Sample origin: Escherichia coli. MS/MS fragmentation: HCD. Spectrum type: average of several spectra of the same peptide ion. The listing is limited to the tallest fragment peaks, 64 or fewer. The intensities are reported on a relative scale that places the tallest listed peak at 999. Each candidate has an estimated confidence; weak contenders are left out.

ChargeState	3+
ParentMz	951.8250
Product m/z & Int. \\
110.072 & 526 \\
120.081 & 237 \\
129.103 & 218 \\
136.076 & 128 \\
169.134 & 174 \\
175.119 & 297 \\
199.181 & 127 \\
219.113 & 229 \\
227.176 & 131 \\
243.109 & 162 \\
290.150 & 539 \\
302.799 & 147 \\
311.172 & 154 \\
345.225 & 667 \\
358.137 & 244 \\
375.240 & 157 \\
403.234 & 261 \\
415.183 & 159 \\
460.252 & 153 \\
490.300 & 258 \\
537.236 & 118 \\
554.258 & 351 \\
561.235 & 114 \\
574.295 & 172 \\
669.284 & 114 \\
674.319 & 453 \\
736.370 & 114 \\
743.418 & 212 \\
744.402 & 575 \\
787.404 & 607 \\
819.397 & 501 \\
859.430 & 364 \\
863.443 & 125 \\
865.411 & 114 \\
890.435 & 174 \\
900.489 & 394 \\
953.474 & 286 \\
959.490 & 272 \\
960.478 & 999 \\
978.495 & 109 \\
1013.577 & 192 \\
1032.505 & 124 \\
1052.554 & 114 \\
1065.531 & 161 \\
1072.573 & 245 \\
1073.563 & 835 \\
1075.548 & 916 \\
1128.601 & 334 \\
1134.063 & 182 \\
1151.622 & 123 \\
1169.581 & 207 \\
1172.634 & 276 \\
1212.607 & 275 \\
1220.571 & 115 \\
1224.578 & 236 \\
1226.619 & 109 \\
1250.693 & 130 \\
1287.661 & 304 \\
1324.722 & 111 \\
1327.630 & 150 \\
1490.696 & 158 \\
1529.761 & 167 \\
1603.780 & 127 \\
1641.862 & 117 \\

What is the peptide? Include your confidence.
{"FAALIAHAQEVVLYDHPLEMDLTTR": "almost certain"}

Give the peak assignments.
110.072 = imm H; 120.081 = imm F; 136.076 = imm Y; 175.119 = y1; 219.113 = b2; 290.150 = b3; 375.240 = a4; 403.234 = b4; 490.300 = y4; 736.370 = y6; 865.411 = y7; 960.478 = y8-H2O; 978.495 = y8; 1052.554 = b10; 1065.531 = y18 2+; 1075.548 = y9; 1134.063 = y19 2+; 1151.622 = b11; 1169.581 = y20 2+; 1212.607 = y10; 1250.693 = b12; 1327.630 = y11; 1490.696 = y12; 1603.780 = y13; 1641.862 = b15

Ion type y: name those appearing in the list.
y1, y4, y6, y7, y8, y9, y10, y11, y12, y13, y18, y19 and y20.